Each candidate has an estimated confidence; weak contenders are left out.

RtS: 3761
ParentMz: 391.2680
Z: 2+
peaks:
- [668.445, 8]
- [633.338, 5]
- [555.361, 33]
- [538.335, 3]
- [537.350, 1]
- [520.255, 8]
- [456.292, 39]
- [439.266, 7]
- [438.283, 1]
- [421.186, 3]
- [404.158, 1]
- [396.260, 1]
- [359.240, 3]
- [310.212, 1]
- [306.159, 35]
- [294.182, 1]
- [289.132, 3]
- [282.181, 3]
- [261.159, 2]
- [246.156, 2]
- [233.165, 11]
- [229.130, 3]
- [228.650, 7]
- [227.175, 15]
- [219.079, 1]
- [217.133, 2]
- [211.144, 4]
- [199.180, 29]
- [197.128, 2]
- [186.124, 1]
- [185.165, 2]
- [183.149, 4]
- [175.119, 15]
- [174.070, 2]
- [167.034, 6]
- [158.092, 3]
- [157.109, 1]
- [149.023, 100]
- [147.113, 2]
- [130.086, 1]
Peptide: IIVPLAR
Match confidence: 75%
Other contenders: IIVPIAR (confidence 25%)
Ions assigned (top candidate):
  175.119 y1+
  246.156 y2+
  359.240 y3+
  456.292 y4+
  228.650 y4++
  555.361 y5+
  668.445 y6+
  227.175 b2+
  157.109 y1-H2O+
  158.092 y1-NH3+
  229.130 y2-NH3+
  438.283 y4-H2O+
  439.266 y4-NH3+
  538.335 y5-NH3+
  199.180 a2+
  183.149 internal PL-CO
  197.128 internal VP
  211.144 internal PL
  282.181 internal PLA
  310.212 internal IVP

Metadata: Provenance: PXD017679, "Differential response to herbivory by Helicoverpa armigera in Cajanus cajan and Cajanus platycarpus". Organism: Cajanus cajan. Leaf proteomes of pod borer susceptible Cajanus cajan and resistant wild relative Cajanus platycarpus are compared after Helicoverpa armigera herbivory. The design likely includes control and herbivore-fed leaves at time points such as 96 h. Enzymatic digestion was performed using trypsin. Acquired on Q Exactive HF.